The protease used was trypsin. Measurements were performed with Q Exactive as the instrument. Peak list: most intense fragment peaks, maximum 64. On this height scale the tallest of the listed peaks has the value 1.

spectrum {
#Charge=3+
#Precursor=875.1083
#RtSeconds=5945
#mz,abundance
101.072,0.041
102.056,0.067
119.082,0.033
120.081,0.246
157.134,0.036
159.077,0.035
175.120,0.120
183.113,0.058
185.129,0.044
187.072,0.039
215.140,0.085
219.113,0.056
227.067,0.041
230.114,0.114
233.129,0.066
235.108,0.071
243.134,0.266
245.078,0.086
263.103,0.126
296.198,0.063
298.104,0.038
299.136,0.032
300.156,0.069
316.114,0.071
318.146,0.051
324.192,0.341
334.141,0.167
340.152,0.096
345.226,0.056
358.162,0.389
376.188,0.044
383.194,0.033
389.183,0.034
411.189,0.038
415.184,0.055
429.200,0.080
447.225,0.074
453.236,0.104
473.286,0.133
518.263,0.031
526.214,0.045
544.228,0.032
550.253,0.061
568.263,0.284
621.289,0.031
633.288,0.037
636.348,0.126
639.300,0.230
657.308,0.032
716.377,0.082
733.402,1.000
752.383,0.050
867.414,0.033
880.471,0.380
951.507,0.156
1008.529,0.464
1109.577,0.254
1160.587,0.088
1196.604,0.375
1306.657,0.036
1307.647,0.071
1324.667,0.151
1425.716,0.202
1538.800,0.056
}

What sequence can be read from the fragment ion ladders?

The precursor, m/z 875.1083 with charge state 3+, has neutral mass 2622.303 Da.

The y series goes from the C-terminus, and its starting value is water plus a proton (19.018):
y1 175.120: +156.102 = R
y3 345.226: +170.106 = possibly A + V, or G + L/I
y(n) 473.286: +128.060 = possibly Q, or A + G
y(n) 636.348: +163.062 = Y
y(n) 733.402: +97.054 = P
y(n) 880.471: +147.069 = F
y(n) 951.507: +71.036 = A
y(n) 1008.529: +57.022 = G
y(n) 1109.577: +101.048 = T
y(n) 1196.604: +87.027 = S
y(n) 1324.667: +128.063 = Q
y(n) 1425.716: +101.049 = T
y(n) 1538.800: +113.084 = L/I
From the final y ion to the whole peptide (MH+): 1084.51 = a stretch of undetermined residues

b-ion ladder, read starting at the N-terminus, from a single proton (1.007):
b(n) 324.192: +323.185 = a stretch of undetermined residues
b(n) 453.236: +129.044 = E
b(n) 568.263: +115.027 = D
b(n) 639.300: +71.037 = A
b(n) 752.383: +113.083 = L/I
b(n) 867.414: +115.031 = D

Between the cleavages of b 867.414 and y 1538.800, by the precursor mass: 218.10 = possibly A + F

From these steps alone: [gap 323.185]EDALD[gap 218.10]LTQSTGAFPY[gap 128.060][gap 170.106]R. Each L may be isoleucine.

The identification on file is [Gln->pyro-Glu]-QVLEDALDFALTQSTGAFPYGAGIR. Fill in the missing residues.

323.185: [Gln->pyro-Glu]-QVL, 323.185 by calculation
218.10: FA, 218.106 by calculation
128.060: GA, 128.059 by calculation
170.106: GI, 170.106 by calculation
Its calculated mass is 2622.297 Da, and the precursor gives 2622.303.

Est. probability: 99%
Labelled peaks: 733.402 y7+, 1008.529 y10+, 358.162 int LED, 880.471 y8+, 1196.604 y12+, 324.192 b3+, 568.263 b5+, 243.134 int LE, 1109.577 y11+, 120.081 immonium F, 639.300 b6+, 1425.716 y14+, 334.141 int DFA, 951.507 y9+, 1324.667 y13+, 473.286 y5+, 263.103 int DF, 636.348 y6+, 175.120 y1+, 230.114 int TQ, 453.236 b4+, 340.152 int LED-H2O, 245.078 int ED, 215.140 int LT, 716.377 y7-NH3+, 429.200 int LEDA, 447.225 int ALDF, 316.114 int EDA, 235.108 int DF-CO, 1307.647 y13-NH3+, 300.156 int DAL, 102.056 immonium E, 296.198 a3+, 550.253 b5-H2O+, 183.113 a2+, 1538.800 y15+, 345.226 y3+, 219.113 int FA, 415.184 int DALD, 318.146 int PYG, 752.383 b7+, 376.188 int LDF, 185.129 int AL, 227.067 int ED-H2O, 101.072 immonium Q, 187.072 int DA, 298.104 int EDA-H2O, 1306.657 y13-H2O+, 157.134 int AL-CO, 159.077 int TG, 389.183 int PYGA, 867.414 b8+, 621.289 b6-H2O+